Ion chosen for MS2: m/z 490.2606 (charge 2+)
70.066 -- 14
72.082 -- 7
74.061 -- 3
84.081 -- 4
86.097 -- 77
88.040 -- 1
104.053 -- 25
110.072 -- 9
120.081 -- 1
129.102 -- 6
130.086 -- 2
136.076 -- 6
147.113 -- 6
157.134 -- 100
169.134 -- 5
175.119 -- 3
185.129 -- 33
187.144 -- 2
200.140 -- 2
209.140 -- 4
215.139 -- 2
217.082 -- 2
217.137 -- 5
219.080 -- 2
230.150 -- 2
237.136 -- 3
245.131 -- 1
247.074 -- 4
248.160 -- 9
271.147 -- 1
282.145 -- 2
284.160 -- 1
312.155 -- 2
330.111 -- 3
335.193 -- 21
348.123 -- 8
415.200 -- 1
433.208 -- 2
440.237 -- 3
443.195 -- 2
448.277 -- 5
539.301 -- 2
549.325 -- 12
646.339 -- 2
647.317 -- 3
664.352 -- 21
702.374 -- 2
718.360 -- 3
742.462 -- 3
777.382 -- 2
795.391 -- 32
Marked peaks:
74.061 imm T
84.081 imm K-NH3
86.097 imm L/I
88.040 imm D
104.053 imm M
129.102 y1-H2O
130.086 y1-NH3
147.113 y1
157.134 a2
185.129 b2
187.144 internal TI-CO
215.139 internal TI
217.082 internal DT
217.137 internal LM-CO
219.080 internal MD-CO
230.150 y2-H2O
245.131 internal LM
247.074 internal MD
248.160 y2
330.111 internal MDT-H2O
335.193 y3
348.123 internal MDT
448.277 y4
549.325 y5
646.339 y6-H2O
664.352 y6
777.382 y7-H2O
795.391 y7
Putative peptide: ALMDTISTK
How sure: very strong
Alternatives: nothing close
Chemical formula: C41H74N10O15S | Calculated monoisotopic mass: 978.5056 Da | Mass error: +1.1 ppm | Bond coverage: 7 of 8 | Species: Myxococcus xanthus | Observed mass: 978.507 Da | Residues the ladder does not order: A1-L2

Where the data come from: Derived from Myxococcus xanthus DK 1622. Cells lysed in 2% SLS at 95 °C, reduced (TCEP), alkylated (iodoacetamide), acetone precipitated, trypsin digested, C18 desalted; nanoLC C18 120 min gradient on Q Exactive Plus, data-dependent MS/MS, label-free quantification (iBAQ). The sample: strain: DK1622 derivative. Proteolytic enzyme: trypsin.